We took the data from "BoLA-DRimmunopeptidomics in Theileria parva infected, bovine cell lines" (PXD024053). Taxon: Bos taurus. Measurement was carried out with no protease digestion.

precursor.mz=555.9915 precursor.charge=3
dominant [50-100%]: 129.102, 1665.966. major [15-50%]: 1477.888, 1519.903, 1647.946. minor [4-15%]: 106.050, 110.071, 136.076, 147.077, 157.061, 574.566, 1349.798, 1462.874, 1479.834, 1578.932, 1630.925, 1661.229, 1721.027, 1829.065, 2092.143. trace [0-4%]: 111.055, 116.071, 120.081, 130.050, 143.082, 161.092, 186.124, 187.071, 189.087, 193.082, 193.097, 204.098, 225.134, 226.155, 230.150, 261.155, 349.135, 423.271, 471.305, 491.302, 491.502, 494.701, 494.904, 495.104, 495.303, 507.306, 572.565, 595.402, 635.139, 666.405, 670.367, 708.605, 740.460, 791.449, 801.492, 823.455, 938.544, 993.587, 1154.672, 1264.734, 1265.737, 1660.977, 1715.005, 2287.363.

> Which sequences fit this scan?
STGGKLIAHKKLDIGQ
Confidence in the match: secure

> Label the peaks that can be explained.
immonium H at 110.071 | y1-NH3 at 130.050 | y1 at 147.077 | a2 at 161.092 | y2-NH3 at 187.071 | b2 at 189.087 | y2 at 204.098 | y7 at 801.492 | y8 at 938.544 | b10 at 993.587 | b13 at 1349.798 | b14 at 1462.874 | y14 at 1477.888 | b15 at 1519.903 | y15 at 1578.932 | parent at 1665.966

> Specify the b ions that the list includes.
b2, b10, b13, b14 and b15.

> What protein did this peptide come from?
FAT atypical cadherin 1 (FAT1, A0A3Q1M5W5), residues 3594 to 3609.

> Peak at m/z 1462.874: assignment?
That's b14 at m/z 1462.874, in other words the first 14 residues (STGGKLIAHKKLDI), charge 1+.

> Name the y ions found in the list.
y1, y2, y7, y8, y14 and y15.